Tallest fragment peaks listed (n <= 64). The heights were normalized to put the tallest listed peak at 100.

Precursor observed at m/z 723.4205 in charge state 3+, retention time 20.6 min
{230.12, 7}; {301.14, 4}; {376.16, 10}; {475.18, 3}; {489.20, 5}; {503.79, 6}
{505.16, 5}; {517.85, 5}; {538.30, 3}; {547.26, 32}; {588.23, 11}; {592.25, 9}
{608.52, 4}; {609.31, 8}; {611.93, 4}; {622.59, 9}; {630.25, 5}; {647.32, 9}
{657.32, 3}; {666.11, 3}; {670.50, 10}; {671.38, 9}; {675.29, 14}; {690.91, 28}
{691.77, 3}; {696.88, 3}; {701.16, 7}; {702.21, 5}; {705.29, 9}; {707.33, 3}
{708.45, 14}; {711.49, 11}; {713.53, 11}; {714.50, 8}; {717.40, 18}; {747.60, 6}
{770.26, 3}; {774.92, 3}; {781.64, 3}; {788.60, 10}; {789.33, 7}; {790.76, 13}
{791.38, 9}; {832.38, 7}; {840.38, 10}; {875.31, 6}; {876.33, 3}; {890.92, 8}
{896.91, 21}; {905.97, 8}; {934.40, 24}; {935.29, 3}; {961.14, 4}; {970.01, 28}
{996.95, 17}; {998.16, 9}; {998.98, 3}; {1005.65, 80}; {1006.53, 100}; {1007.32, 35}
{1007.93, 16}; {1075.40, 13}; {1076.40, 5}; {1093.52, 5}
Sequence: (tmt)-ASTVSLSAESGK(tmt)SEK(tmt)
Confidence: 99%
Mods: a TMT 6/10/11-plex tag on the N-terminus, a TMT 6/10/11-plex tag on K12 and a TMT 6/10/11-plex tag on K15
Elemental formula: C84[13C]12H165N20[15N]3O32
Calculated mass: 2167.2305 Da
Error: +4.2 ppm
Intensity explained: 50%
Bond coverage: 14 of 14
Precursor neutral mass: 2167.240 Da
Cleavage: one end was not made by the enzyme
Matched peaks: 301.14 b1+, 376.16 y1+, 475.18 y4++, 489.20 b3+, 503.79 y5++, 505.16 y2+, 547.26 y6++, 588.23 b4+, 592.25 y3+, 611.93 y7++, 647.32 y8++ or a5+, 657.32 b5-H2O+, 675.29 b5+, 690.91 y9++, 717.40 p-H2O+++, 790.76 y11++, 832.38 b13++, 840.38 y12++, 875.31 b7+, 876.33 b7+ isotope, 890.92 y13++, 896.91 b14++, 934.40 y14++, 1006.53 y5+, 1075.40 b9+, 1076.40 b9+ isotope, 1093.52 y6+

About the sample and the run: The sample was taken from Homo sapiens. Recorded for this sample: material: cultured cells (cell lysate); medium: RPMI with 10% FBS. The digestion used trypsin. These are CID spectra acquired on Orbitrap Fusion Lumos. Fragments were measured at unit resolution, so match them within 0.5 m/z.